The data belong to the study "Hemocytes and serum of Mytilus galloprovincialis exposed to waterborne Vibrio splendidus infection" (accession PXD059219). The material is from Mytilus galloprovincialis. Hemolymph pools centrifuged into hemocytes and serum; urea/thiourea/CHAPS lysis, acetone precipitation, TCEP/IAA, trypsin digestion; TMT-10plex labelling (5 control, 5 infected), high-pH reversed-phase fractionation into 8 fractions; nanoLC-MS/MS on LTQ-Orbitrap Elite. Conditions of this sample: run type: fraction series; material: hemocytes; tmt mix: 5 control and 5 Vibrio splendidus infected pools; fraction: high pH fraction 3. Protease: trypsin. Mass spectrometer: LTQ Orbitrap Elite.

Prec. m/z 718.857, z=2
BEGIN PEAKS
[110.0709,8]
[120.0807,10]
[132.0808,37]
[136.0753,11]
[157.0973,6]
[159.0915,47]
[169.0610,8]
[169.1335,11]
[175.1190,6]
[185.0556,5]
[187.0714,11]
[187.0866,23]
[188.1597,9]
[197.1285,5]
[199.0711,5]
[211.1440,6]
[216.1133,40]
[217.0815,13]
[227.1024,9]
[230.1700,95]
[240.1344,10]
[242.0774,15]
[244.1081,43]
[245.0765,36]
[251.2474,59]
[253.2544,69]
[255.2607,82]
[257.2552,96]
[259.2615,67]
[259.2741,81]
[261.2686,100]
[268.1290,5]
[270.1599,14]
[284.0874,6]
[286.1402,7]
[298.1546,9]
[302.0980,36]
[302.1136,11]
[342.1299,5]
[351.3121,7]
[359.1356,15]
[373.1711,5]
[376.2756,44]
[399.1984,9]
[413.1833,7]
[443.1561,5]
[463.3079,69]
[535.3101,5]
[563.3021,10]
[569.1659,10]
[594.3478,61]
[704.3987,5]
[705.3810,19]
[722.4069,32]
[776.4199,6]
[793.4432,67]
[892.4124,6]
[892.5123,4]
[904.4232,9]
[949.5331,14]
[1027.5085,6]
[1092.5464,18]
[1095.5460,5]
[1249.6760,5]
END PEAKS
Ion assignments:
y1 376.2756
y2 463.3079
y3 594.3478
y4 722.4069
y5 793.4432
y6 892.5123
y7 949.5331
b2 244.1081
b3 359.1356
y4-H2O 704.3987
y4-NH3 705.3810
y5-NH3 776.4199
a2 216.1133
internal-EGV-H2O 268.1290
internal-DEG-H2O 284.0874
internal-EGV 286.1402
internal-DEG 302.0980
immonium W 159.0915
intact tag 230.1700
Candidates, best first:
#1 GWDEGVAQMSK(tmt) (prob. 99%)
Modifications: a TMT 6/10/11-plex tag on K11
Explained intensity: 39%
Bonds covered: 9 of 10
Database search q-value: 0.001
Observed mass: 1435.699 Da
Residues the ladder does not order: G1-W2